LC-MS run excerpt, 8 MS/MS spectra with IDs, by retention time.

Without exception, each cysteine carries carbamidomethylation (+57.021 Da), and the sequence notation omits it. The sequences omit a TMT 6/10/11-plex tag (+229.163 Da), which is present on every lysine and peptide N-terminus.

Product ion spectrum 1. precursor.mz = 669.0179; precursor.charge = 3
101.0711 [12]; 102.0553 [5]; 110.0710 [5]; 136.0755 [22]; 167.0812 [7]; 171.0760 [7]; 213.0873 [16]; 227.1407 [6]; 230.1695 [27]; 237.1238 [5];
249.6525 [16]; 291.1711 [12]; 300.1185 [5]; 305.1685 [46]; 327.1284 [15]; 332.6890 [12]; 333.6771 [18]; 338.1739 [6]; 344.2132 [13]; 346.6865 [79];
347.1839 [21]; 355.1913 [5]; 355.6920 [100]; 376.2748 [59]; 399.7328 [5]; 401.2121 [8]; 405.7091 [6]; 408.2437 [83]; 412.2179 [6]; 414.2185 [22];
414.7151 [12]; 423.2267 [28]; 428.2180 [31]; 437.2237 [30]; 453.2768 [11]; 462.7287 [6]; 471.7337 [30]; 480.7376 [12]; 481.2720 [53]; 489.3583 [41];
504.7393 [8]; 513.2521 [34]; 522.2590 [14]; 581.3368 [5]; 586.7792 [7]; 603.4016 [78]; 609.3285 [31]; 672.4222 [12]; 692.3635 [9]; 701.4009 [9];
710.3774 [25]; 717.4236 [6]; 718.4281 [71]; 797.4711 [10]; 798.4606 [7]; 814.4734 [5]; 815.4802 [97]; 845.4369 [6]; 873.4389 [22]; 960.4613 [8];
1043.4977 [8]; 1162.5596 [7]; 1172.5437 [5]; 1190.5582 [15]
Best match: NHQTYSTEPN[Deamidated]NLK
Posterior probability: 85%
Alternatives: NHQTYSTEPNN[Deamidated]LK, 10%
The site of the modification is ambiguous.
Interpreted peaks (best match): 355.6920 b(4)++, 815.4802 y(5), 408.2437 y(5)++, 346.6865 b(4)-H2O++, 603.4016 y(3), 718.4281 y(4), 376.2748 y(1), 481.2720 b(2), 305.1685 b(3)++, 489.3583 y(2), 609.3285 b(3), 428.2180 b(5)-H2O++, 437.2237 b(5)++, 471.7337 b(6)-H2O++, 230.1695 cleaved tag, 710.3774 b(4), 873.4389 b(5), 136.0755 imm(Y), 213.0873 internal PN[Deamidated], 327.1284 internal PN[Deamidated]N, 1190.5582 b(8), 522.2590 b(7)-H2O++, 344.2132 b(1), 480.7376 b(6)++, 101.0711 imm(Q), 453.2768 a(2), 701.4009 y(4)-NH3, 692.3635 b(4)-H2O, 1162.5596 a(8), 798.4606 y(5)-NH3, 586.7792 b(8)-H2O++, 102.0553 imm(E), 110.0710 imm(H), 399.7328 y(5)-NH3++, 1172.5437 b(8)-H2O, 581.3368 a(3)

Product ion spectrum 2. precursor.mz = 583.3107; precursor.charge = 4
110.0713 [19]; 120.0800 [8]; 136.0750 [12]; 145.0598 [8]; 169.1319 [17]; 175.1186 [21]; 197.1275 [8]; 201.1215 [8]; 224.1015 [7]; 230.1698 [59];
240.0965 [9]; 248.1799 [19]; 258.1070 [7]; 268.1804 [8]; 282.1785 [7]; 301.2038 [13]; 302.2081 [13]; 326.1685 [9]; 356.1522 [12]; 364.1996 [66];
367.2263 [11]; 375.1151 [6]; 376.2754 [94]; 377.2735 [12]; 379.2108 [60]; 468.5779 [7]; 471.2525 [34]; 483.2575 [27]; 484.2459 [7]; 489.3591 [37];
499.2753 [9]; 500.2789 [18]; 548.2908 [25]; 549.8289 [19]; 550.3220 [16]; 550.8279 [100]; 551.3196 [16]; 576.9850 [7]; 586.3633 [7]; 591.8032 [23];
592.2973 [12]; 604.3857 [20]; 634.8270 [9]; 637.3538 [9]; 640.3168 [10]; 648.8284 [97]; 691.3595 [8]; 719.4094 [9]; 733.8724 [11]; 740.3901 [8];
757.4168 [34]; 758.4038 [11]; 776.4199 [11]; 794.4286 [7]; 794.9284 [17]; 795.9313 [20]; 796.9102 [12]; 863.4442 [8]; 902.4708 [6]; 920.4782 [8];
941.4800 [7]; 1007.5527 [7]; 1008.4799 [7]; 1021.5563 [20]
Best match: RQQDPSPGSNLGSGDDLK at M+1
Posterior probability: 99%
Interpreted peaks: 648.8284 b(10)++, 376.2754 y(1), 379.2108 b(4)++, 230.1698 cleaved tag, 489.3591 y(2), 471.2525 b(6)++, 757.4168 b(4), 548.2908 b(8)++, 591.8032 b(9)++, 604.3857 y(3), 796.9102 b(14)-H2O++, 733.8724 b(12)++, 640.3168 b(10)-NH3++, 719.4094 y(4), 145.0598 internal GS, 740.3901 b(4)-NH3, 920.4782 y(7), 902.4708 y(7)-H2O, 375.1151 internal SGDD

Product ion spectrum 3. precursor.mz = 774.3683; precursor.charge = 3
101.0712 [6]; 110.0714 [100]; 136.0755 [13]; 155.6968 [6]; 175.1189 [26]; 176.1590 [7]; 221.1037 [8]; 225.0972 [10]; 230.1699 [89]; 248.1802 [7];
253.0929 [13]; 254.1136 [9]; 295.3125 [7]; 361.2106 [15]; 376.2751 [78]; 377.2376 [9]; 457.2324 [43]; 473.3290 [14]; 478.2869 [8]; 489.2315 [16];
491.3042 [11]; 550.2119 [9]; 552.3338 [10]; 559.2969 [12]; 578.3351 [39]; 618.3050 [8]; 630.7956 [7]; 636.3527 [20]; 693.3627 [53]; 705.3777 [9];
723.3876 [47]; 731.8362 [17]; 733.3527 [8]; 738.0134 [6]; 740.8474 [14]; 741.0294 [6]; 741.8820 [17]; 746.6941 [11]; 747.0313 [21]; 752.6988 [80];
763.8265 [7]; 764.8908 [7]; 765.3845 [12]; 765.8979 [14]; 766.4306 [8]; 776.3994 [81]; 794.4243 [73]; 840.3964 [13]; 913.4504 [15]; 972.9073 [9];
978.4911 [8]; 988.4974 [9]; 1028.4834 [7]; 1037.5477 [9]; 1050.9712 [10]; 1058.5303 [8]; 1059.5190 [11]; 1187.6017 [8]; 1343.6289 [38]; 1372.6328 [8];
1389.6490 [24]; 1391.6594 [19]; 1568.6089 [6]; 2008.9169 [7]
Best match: FTSASAPSSYDHM[Oxidation]DSDK at M+1
Posterior probability: 99%
Interpreted peaks: 110.0714 imm(H), 230.1699 cleaved tag, 776.3994 y(5)-CH4SO, 752.6988 parent-CH4SO+++, 376.2751 y(1), 794.4243 b(6), 693.3627 y(4), 723.3876 b(5), 457.2324 y(6)-CH4SO++, 578.3351 y(3), 1343.6289 b(11), 636.3527 b(4), 731.8362 b(12)-H2O++, 489.2315 y(6)++, 913.4504 y(6)-CH4SO, 740.8474 b(12)++, 136.0755 imm(Y), 840.3964 y(5), 253.0929 internal DH, 491.3042 y(2), 225.0972 internal DH-CO, 705.3777 b(5)-H2O, 377.2376 b(1), 972.9073 b(16)++, 550.2119 internal PSSYD, 478.2869 b(2), 766.4306 a(6), 1028.4834 y(7)-CH4SO, 763.8265 y(11)++

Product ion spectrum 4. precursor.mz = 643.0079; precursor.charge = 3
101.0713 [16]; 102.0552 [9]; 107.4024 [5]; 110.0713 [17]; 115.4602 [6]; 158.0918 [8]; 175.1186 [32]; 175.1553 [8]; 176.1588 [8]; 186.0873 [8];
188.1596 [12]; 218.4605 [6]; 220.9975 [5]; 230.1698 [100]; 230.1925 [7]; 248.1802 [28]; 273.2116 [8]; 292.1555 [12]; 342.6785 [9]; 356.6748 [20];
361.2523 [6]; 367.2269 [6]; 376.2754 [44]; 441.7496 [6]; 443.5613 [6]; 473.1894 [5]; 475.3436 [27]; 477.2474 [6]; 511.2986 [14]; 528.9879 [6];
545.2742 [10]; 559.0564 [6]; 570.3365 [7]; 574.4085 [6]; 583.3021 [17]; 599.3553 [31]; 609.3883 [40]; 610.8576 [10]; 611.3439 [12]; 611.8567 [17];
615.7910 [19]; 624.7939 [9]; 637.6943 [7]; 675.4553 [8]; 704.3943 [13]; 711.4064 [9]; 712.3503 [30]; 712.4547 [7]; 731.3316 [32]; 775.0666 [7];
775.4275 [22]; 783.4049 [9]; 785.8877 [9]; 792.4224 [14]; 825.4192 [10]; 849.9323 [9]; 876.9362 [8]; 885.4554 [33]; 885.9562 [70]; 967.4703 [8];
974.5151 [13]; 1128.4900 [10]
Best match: HTDELQAQAQ[Deamidated]SSLLR
Posterior probability: 90%
Interpreted peaks: 230.1698 cleaved tag, 175.1186 y(1), 712.3503 b(4), 775.4275 y(7), 356.6748 b(4)++, 110.0713 imm(H), 583.3021 b(3), 101.0713 imm(Q), 704.3943 y(6), 974.5151 y(9), 292.1555 b(3)++, 825.4192 b(5), 102.0552 imm(E), 876.9362 b(14)++, 158.0918 y(1)-NH3, 367.2269 b(1), 477.2474 b(6)++

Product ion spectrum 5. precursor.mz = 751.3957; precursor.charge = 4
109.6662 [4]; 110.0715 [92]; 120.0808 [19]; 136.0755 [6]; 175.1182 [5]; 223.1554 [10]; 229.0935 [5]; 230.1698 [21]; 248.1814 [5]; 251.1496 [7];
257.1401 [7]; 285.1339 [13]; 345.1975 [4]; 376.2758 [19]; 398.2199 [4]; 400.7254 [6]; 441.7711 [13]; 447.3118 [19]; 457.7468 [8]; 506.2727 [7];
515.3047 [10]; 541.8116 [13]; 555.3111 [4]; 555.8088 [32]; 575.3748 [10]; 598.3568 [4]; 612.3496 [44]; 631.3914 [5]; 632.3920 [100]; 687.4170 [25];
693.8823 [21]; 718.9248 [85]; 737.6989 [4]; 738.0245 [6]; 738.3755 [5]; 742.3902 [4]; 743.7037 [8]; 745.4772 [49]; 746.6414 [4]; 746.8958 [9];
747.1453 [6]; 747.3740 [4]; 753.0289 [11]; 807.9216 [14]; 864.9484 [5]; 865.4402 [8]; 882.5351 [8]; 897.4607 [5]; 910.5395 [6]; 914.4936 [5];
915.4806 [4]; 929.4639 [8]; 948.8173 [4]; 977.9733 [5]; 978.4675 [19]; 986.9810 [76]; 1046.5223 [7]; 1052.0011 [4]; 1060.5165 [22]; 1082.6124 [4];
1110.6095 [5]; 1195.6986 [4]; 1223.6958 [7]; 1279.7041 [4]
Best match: TSRPENPVIYNNNEDFHIGQAK at M+1
Posterior probability: 99%
Interpreted peaks: 632.3920 y(4), 110.0715 imm(H), 986.9810 b(15)++, 745.4772 y(5), 612.3496 b(9)++, 555.8088 b(8)++, 1060.5165 b(16)++, 693.8823 b(10)++, 230.1698 cleaved tag, 447.3118 y(2), 978.4675 b(15)-NH3++, 120.0808 imm(F), 376.2758 y(1), 807.9216 b(12)++, 285.1339 internal FH, 441.7711 y(6)++, 753.0289 b(17)+++, 515.3047 y(7)++, 223.1554 internal HI-CO, 575.3748 y(3), 746.8958 parent-H2O++++ M+1, 457.7468 b(6)++, 929.4639 b(14)++, 882.5351 y(6), 257.1401 internal FH-CO, 251.1496 internal HI, 506.2727 b(7)++, 1223.6958 b(9), 136.0755 imm(Y), 747.1453 parent-H2O++++ M+2, 400.7254 b(5)++, 897.4607 b(6)-NH3, 229.0935 internal NN, 914.4936 b(6), 1110.6095 b(8), 864.9484 b(13)++, 977.9733 b(15)-H2O++, 1195.6986 a(9), 1052.0011 b(16)-NH3++, 1082.6124 a(8), 746.6414 parent-H2O++++, 398.2199 internal FHI, 742.3902 b(11)-NH3++

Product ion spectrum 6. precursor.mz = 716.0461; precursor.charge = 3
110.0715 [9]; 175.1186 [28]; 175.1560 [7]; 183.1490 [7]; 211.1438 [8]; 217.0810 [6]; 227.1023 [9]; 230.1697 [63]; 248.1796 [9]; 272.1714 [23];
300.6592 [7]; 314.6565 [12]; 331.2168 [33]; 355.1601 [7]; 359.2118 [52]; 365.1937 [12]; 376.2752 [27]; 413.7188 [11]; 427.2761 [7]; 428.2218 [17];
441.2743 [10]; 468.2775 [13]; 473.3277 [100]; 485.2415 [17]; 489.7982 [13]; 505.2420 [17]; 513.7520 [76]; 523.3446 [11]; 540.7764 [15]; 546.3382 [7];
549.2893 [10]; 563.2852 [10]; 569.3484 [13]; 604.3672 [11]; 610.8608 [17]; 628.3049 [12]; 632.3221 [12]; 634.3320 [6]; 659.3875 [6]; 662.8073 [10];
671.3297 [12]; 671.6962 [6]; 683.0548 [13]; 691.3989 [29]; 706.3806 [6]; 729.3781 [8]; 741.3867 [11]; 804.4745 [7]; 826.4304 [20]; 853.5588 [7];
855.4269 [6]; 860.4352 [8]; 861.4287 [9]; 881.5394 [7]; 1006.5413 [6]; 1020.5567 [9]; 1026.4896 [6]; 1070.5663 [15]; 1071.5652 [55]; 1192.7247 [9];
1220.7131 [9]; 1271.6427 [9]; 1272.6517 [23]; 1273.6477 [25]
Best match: THCLNNGVTDISMPK at M+1
Posterior probability: 99%
Interpreted peaks: 473.3277 y(2), 513.7520 b(7)++, 230.1697 cleaved tag, 331.2168 b(1), 691.3989 y(4), 376.2752 y(1), 428.2218 b(5)++, 505.2420 b(7)-NH3++, 485.2415 b(6)++, 468.2775 b(2), 628.3049 b(3), 314.6565 b(3)++, 741.3867 b(4), 604.3672 y(3), 662.8073 b(10)-NH3++, 563.2852 b(8)++, 1020.5567 y(7), 110.0715 imm(H), 1026.4896 b(7), 855.4269 b(5), 217.0810 internal TD

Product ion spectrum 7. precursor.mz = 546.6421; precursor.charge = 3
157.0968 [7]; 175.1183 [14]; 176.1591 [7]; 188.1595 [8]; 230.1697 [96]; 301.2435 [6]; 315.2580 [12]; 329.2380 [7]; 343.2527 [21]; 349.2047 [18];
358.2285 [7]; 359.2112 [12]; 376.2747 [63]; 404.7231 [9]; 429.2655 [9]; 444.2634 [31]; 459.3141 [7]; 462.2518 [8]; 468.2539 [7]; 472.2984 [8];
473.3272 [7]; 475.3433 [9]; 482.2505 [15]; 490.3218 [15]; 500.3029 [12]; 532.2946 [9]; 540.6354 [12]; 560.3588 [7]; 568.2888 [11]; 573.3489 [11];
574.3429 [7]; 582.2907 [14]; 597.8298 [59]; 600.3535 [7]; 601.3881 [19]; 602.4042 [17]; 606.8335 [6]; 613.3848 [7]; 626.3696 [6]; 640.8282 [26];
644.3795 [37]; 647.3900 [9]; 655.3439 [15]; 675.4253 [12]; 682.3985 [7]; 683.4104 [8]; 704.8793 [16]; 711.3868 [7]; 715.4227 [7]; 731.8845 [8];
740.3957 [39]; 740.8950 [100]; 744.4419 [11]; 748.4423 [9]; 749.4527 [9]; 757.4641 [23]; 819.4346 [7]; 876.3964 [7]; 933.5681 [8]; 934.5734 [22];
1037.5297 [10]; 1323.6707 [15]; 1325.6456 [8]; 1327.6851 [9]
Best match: VDASLPEAEVK with a sodium ion in place of a proton (+21.982 Da); the site is not settled
Posterior probability: 90%
Interpreted peaks: 230.1697 cleaved tag, 376.2747 y(1), 597.8298 y(9)++, 444.2634 b(2), 655.3439 y(10)++, 540.6354 parent-H2O+++, 675.4253 y(4), 475.3433 y(2), 404.7231 y(5)-H2O++, 462.2518 y(6)++, 715.4227 b(5), 329.2380 b(1), 301.2435 a(1)

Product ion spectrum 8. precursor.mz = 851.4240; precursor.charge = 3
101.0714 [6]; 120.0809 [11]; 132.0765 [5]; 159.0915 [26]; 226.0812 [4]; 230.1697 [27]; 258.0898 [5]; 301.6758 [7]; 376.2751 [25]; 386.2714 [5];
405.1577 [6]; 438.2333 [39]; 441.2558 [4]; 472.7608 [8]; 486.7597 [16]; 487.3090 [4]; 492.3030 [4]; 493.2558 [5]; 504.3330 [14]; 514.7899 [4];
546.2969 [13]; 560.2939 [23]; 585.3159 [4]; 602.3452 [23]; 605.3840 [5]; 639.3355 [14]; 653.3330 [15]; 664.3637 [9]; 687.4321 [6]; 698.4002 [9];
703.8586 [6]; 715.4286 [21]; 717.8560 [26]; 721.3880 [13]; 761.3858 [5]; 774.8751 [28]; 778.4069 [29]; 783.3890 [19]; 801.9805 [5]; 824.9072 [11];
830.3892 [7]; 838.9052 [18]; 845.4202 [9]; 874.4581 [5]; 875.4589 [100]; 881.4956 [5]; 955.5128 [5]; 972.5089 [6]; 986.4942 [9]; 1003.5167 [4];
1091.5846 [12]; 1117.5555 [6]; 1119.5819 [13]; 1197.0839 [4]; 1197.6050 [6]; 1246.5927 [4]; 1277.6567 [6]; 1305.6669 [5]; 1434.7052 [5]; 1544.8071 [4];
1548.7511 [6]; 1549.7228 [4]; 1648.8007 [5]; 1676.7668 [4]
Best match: RSEIPCFWENQPGGCQK at M+1
Posterior probability: 99%
Interpreted peaks: 875.4589 y(6), 438.2333 y(6)++, 778.4069 y(5), 774.8751 b(10)++, 230.1697 cleaved tag, 159.0915 imm(W), 717.8560 b(9)++, 376.2751 y(1), 602.3452 b(3), 560.2939 b(7)++, 715.4286 b(4), 838.9052 b(11)++, 486.7597 b(6)++, 653.3330 b(8)++, 504.3330 y(2), 721.3880 y(4), 1119.5819 b(7), 1091.5846 a(7), 120.0809 imm(F), 698.4002 b(4)-NH3, 986.4942 y(7)-NH3, 845.4202 parent-NH3+++, 664.3637 y(3), 830.3892 b(11)-NH3++, 301.6758 b(3)++, 1117.5555 y(8), 972.5089 b(6), 405.1577 internal PCF, 1548.7511 b(10), 101.0714 imm(Q), 1277.6567 a(8), 687.4321 a(4), 258.0898 internal PC, 1434.7052 b(9), 386.2714 b(1), 1305.6669 b(8), 761.3858 y(5)-NH3, 585.3159 b(3)-NH3, 1246.5927 y(9), 487.3090 y(2)-NH3, 1003.5167 y(7)

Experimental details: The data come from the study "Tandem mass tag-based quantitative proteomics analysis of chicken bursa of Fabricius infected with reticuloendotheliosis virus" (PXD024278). Species: Gallus gallus. Sample conditions: strain: specific-pathogen-free chicken; material: bursa of Fabricius; fraction: 5. The sample was digested using trypsin. Acquisition details: instrument Q Exactive Plus, fragmentation HCD.